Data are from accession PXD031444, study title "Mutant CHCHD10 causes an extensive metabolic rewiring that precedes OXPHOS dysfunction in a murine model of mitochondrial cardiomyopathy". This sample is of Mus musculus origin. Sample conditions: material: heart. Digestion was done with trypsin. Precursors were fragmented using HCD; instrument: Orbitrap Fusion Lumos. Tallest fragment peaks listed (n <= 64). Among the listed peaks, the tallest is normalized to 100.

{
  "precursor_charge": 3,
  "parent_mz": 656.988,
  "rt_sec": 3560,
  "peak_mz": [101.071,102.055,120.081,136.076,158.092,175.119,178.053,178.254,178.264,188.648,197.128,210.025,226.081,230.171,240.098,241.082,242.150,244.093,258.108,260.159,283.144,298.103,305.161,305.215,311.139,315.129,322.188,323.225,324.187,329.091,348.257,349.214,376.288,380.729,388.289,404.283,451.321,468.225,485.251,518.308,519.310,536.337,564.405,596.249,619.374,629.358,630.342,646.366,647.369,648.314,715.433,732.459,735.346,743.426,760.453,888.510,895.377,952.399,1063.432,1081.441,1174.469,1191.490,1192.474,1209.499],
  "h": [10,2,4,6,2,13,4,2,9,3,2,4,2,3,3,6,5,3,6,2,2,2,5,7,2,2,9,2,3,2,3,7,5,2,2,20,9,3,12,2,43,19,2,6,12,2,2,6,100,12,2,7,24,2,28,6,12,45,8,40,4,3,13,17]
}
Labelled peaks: {"175.119": "y1 +R", "322.188": "y2 +F", "485.251": "y3 +Y", "648.314": "y4 +Y", "735.346": "y5 +S", "895.377": "y6 +C(cam)", "952.399": "y7 +G", "1081.441": "y8 +E", "1209.499": "y9 +Q", "404.283": "b1 +(tmtpro)-V", "519.310": "b2 +D", "647.369": "b3 +Q", "760.453": "b4 +L", "888.510": "b5 +Q", "158.092": "y1-NH3", "305.161": "y2-NH3", "468.225": "y3-NH3", "1063.432": "y8-H2O", "1191.490": "y9-H2O", "1192.474": "y9-NH3", "596.249": "y9-H2O++", "629.358": "b3-H2O", "630.342": "b3-NH3", "743.426": "b4-NH3", "376.288": "a1", "619.374": "a3", "732.459": "a4", "240.098": "int. QE-H2O", "242.150": "int. QL", "244.093": "int. DQ", "258.108": "int. QE", "283.144": "int. YF-CO", "311.139": "int. YF", "315.129": "int. QEG", "101.071": "imm. Q", "102.055": "imm. E", "120.081": "imm. F", "136.076": "imm. Y", "305.215": "cleaved tag"}
Top candidate: (tmtpro)-VDQLQEGC(cam)SYYFR
P(correct): 99%
Not ruled out: none
Mods: a TMTpro tag on the N-terminus and carbamidomethylation on C8; Formula: C81[13C]7H130N20[15N]2O27S; Monoisotopic mass: 1967.9372 Da; Bonds covered: 12 of 12; Protein match: Titin (Ttn, A2ASS6); Residues: 23801-23813; Organism: Mus musculus; Residues the ladder does not order: none